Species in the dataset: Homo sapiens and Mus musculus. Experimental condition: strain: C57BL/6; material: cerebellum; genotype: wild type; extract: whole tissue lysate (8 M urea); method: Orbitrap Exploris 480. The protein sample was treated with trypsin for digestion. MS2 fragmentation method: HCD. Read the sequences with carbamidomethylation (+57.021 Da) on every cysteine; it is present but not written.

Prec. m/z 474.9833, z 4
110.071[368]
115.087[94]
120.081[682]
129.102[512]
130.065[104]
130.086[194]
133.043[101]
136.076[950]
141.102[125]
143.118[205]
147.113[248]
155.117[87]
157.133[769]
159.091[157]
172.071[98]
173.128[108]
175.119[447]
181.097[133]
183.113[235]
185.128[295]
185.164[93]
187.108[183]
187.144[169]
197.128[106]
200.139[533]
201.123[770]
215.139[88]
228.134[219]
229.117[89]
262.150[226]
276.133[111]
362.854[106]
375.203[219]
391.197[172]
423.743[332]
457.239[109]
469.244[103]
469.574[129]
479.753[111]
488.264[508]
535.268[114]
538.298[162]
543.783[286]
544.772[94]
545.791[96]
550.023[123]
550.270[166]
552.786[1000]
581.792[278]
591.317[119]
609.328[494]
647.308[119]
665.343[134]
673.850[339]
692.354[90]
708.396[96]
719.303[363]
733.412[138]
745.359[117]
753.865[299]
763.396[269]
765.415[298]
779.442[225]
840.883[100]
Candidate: NLYCELEELQHHRR (very strong)
PTMs: only the fixed ones
Chemical formula: C80H125N27O25S
From protein: Coiled-coil domain-containing protein 136 (Ccdc136, Q3TVA9)
Residues: 317-330
Organism: Mus musculus
Precursor neutral mass: 1895.904 Da
Order not shown by the fragments: N1-L2, L9-R13
Ion assignments:
y1	175.119
y6++	423.743
y7++	488.264
y8++	552.786
y9++	609.328
y10++	673.850
y11++	753.865
b2	228.134
b3	391.197
y7-NH3++	479.753
y8-H2O++	543.783
a2	200.139
Imm-H	110.071
Imm-C(cam)	133.043
Imm-Y	136.076